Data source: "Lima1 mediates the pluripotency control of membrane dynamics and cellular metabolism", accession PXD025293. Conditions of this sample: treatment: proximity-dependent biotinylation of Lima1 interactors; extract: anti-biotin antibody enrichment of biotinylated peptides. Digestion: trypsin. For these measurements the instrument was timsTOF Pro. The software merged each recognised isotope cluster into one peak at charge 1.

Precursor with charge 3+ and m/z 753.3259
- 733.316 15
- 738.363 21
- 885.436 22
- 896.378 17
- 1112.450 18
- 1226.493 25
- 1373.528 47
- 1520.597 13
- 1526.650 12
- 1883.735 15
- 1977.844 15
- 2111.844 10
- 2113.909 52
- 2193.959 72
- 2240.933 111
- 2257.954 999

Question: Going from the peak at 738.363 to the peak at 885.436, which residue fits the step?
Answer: The gap comes to 147.073. The residue that fits is phenylalanine (F), residue mass 147.068.

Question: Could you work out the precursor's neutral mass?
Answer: That works out to 2256.956 Da: (m/z − 1.00728) × 3.

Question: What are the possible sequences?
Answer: SGHWQHYSENM(ox)FSFEVEK
Certainty: very strong

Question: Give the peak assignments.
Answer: y6 = 738.363 | y7 = 885.436 | y16 = 2113.909 | b6 = 733.316 | b7 = 896.378 | b9 = 1112.450 | b10 = 1226.493 | b11 = 1373.528 | b12 = 1520.597 | b15 = 1883.735 | b17 = 2111.844 | precursor = 2257.954

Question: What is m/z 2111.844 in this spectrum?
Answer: The ion observed at m/z 2111.844 is b17. It represents the first 17 residues (SGHWQHYSENMFSFEVE), charge 1+.

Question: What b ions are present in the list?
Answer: b6, b7, b9, b10, b11, b12, b15 and b17.

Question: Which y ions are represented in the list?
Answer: y6, y7 and y16.

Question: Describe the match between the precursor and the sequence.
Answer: A theoretical m/z of 753.3251 puts the error at +1.1 ppm.